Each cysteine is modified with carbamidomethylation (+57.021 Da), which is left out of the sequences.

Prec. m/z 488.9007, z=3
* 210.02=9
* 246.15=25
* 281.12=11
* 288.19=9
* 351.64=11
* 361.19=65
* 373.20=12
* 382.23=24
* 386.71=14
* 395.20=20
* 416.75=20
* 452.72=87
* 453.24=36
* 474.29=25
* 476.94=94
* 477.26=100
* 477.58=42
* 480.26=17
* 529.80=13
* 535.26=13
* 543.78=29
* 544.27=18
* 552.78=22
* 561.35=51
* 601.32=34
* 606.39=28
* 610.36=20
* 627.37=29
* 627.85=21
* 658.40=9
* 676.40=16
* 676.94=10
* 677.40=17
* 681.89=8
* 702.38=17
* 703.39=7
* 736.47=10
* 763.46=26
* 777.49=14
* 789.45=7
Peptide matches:
1. VHFGFNSDSLDAR	99%
Modifications: none; Elemental formula: C64H93N19O21; Theoretical neutral mass: 1463.6793 Da; Backbone bonds with an ion: 6 of 12; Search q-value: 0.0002; Source protein: Peptidoglycan-associated lipoprotein (pal, A0A1E7YUL5); Taxon: Acidithiobacillus caldus; Residues the ladder does not order: V1-N6, A12-R13
Fragment annotation:
- 246.15: y2+
- 361.19: y3+
- 474.29: y4+
- 561.35: y5+
- 676.40: y6+
- 763.46: y7+
- 382.23: y7++
- 702.38: b6+
- 351.64: b6++
- 789.45: b7+
- 395.20: b7++
- 452.72: b8++
- 552.78: b10++
- 610.36: b11++
- 658.40: y6-H2O+
- 543.78: b10-H2O++
- 601.32: b11-H2O++
- 703.39: b6+ iso1

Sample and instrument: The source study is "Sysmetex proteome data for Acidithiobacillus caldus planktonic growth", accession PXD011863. Species sampled: Acidithiobacillus caldus. Part of a biomining project studying planktonic and mineral-attached (biofilm) cells of acidophilic bacteria during chalcopyrite bioleaching, alone or in combinations and inoculation orders. This dataset holds proteomes of planktonic Acidithiobacillus caldus cells. Sample conditions: material: planktonic cells. Protease: trypsin. Data were collected on LTQ Orbitrap Elite. Fragment tolerance: 0.5 m/z.